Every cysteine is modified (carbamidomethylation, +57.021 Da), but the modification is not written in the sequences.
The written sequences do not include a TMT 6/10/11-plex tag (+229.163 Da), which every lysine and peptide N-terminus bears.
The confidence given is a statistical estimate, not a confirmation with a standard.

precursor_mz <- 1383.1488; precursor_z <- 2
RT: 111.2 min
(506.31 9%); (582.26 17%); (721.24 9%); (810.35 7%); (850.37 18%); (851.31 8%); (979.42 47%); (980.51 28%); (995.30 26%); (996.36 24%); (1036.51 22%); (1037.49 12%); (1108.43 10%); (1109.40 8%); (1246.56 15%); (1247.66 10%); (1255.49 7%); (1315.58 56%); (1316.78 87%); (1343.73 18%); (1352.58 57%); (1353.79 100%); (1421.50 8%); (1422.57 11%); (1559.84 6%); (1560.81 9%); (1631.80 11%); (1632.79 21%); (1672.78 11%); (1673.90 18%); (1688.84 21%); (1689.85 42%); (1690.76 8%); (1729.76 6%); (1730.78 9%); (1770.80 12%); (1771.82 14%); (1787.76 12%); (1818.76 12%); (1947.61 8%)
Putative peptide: YISQEEGPLS(+79.97)PFLGQLDEDYR - 0.99
PTMs: phosphorylation on S10 | Monoisotopic mass: 2764.2836 Da | Precursor mass error: -0.2 ppm | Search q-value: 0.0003
What each peak is:
(506.31 9%) <b2>; (582.26 17%) <y4>; (721.24 9%) <b4>; (810.35 7%) <y6>; (850.37 18%) <b5>; (851.31 8%) <b5 13C>; (979.42 47%) <b6>; (980.51 28%) <b6 13C>; (995.30 26%) <y8>; (996.36 24%) <?>; (1036.51 22%) <b7>; (1037.49 12%) <b7 13C>; (1108.43 10%) <y9>; (1109.40 8%) <y9 13C>; (1246.56 15%) <b9>; (1247.66 10%) <b9 13C>; (1255.49 7%) <y10>; (1315.58 56%) <b10-H3PO4>; (1316.78 87%) <?>; (1343.73 18%) <?>; (1352.58 57%) <y11>; (1353.79 100%) <?>; (1421.50 8%) <y12-H3PO4>; (1422.57 11%) <?>; (1559.84 6%) <b12-H3PO4>; (1560.81 9%) <?>; (1631.80 11%) <y14-H3PO4>; (1632.79 21%) <y13>; (1672.78 11%) <b13-H3PO4>; (1673.90 18%) <?>; (1688.84 21%) <y15-H3PO4>; (1689.85 42%) <?>; (1690.76 8%) <?>; (1729.76 6%) <?>; (1730.78 9%) <?>; (1770.80 12%) <b13>; (1771.82 14%) <b13 13C>; (1787.76 12%) <?>; (1818.76 12%) <?>; (1947.61 8%) <?>

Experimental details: Biological source: Homo sapiens. Enzyme used for proteolysis: trypsin. Spectra were acquired by CID fragmentation; the instrument was Orbitrap Fusion Lumos. MS2 resolution: low (0.5 m/z tolerance).